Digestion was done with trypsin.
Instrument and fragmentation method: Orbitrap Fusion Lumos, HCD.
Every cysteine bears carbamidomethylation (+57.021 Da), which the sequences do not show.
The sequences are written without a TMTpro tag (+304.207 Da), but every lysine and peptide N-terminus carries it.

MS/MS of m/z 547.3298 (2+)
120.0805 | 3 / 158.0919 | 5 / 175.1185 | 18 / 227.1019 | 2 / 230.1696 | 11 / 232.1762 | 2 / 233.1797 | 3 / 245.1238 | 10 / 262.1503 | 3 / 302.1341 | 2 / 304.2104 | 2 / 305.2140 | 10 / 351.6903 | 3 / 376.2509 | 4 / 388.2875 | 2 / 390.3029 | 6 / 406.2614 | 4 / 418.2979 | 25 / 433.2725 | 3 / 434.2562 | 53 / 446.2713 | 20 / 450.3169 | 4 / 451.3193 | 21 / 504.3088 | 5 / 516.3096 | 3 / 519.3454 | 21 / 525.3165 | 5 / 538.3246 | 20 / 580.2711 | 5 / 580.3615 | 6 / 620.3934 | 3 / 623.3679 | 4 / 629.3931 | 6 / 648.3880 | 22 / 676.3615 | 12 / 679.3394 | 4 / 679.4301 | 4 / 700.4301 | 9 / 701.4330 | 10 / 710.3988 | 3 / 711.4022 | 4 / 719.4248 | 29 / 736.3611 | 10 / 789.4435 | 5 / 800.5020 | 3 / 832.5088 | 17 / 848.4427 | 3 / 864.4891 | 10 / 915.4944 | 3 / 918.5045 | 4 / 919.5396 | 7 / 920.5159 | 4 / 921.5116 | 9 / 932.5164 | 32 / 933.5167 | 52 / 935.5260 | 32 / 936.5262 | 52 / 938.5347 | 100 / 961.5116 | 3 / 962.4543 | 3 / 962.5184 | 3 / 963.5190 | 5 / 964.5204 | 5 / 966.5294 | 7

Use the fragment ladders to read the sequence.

The uncharged mass of the precursor at m/z 547.3298 (2+) is 1092.645 Da.

y series | from C-terminus | start H2O + H+ (19.018):
y1 175.1185: +156.1007 = R
y2 262.1503: +87.0318 = S
y4 446.2713: +184.1210 = perhaps A + L/I (order unknown)
y6 676.3615: +230.0902 = perhaps E + T, or M + V (order unknown)
From the last y ion up to MH+: 417.29 = L/I with the terminal +304.21

b series (read from the N-terminus; start 1.007, a proton):
b1 418.2979: +417.2906 = L/I with the terminal +304.21
b2 519.3454: +101.0475 = T
b3 648.3880: +129.0426 = E
b4 719.4248: +71.0368 = A
b5 832.5088: +113.0840 = L/I
b6 919.5396: +87.0308 = S
Last b ion to MH+ minus water: 156.10 = R

The matching peptide is ITEALSR; 1092.646 Da is its calculated mass. Note that the steps do not separate L from I.

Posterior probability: 0.99
Peak assignments: 158.0919: y1-NH3, 175.1185: y1, 245.1238: y2-NH3, 262.1503: y2, 302.1341: int TEA, 305.2140: tag ion, 390.3029: a1, 418.2979: b1, 446.2713: y4, 519.3454: b2, 538.3246: prec-H2O 2+, 620.3934: a3, 648.3880: b3, 676.3615: y6, 719.4248: b4, 832.5088: b5, 919.5396: b6